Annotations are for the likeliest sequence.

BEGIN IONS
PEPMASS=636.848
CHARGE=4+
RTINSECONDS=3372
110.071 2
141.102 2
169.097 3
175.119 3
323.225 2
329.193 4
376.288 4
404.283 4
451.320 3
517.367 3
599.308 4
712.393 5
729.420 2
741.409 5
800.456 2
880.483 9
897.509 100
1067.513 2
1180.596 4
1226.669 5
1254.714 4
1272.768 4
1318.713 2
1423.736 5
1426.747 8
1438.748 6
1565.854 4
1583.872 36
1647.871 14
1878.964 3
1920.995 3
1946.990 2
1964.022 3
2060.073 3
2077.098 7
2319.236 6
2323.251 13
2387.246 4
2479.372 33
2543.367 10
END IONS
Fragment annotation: 175.119 y1; 329.193 y3; 729.420 y6; 800.456 y7; 897.509 y8; 1226.669 y11; 1438.748 y13; 404.283 b1; 517.367 b2; 1318.713 b9; 1647.871 b12; 2060.073 b16; 599.308 y5-NH3; 712.393 y6-NH3; 880.483 y8-NH3; 1964.022 y18-CH4SO; 2077.098 y19-CH4SO; 1254.714 b9-CH4SO; 1583.872 b12-CH4SO; 376.288 a1; 141.102 int PA-CO; 169.097 int PA
Match: (tmtpro)-VLM(ox)ATNRPDTLDPALMRPGR
Est. probability: 0.99
Intensity explained: 66% | Bond coverage: 10 of 19 | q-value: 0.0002 | Protein: 26S proteasome regulatory subunit 7 (Psmc2, Q63347) | Observed mass: 2543.363 Da

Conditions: The sample analysed here came from Rattus norvegicus. Sample details: material: hippocampus; time: aged (70 weeks old at start); tmt mix: ethanol gavage and water gavage rats; fraction: 8. The proteins underwent trypsin digestion. Source instrument: Q Exactive HF.